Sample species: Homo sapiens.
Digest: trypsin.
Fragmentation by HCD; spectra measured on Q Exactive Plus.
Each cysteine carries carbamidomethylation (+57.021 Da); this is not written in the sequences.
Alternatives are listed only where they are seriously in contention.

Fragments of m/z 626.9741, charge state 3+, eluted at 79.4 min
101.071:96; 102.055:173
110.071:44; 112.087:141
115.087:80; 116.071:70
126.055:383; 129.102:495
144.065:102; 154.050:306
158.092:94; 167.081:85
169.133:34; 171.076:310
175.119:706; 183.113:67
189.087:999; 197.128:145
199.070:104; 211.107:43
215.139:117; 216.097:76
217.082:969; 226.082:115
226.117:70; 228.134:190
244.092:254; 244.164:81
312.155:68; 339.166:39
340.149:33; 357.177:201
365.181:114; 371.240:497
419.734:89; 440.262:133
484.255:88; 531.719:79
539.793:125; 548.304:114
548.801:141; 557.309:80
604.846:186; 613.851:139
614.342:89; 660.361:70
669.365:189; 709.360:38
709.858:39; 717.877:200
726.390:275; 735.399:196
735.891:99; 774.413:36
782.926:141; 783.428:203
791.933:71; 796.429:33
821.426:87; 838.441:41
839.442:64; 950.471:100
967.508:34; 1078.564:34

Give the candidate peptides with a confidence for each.
SELNEIKENQRS(+79.97)PVR (99%)

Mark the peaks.
y1 +R = 175.119, y3 +PV = 371.240, b2 +SE = 217.082, y1-NH3 = 158.092, y4-H3PO4 = 440.262, y5-NH3++ = 339.166, y7-H3PO4++ = 419.734, y8-H3PO4 = 967.508, y8-H3PO4++ = 484.255, y9-H3PO4++ = 548.304, y10-H3PO4++ = 604.846, y11-H3PO4++ = 669.365, y11-H2O++ = 709.360, y12-H3PO4++ = 726.390, y13-H3PO4++ = 782.926, b2-H2O = 199.070, b3-H2O = 312.155, b7-H2O = 796.429, a2 = 189.087, PV-CO internal = 169.133, PV internal = 197.128, NE-CO internal = 216.097, NE-H2O internal = 226.082, LN internal = 228.134, NE internal = 244.092, ELN internal = 357.177, Imm-Q = 101.071, Imm-E = 102.055, Imm-R-NH3 = 112.087, y9-H3PO4++ isotope = 548.801, y11-H2O++ isotope = 709.858, y13-H3PO4++ isotope = 783.428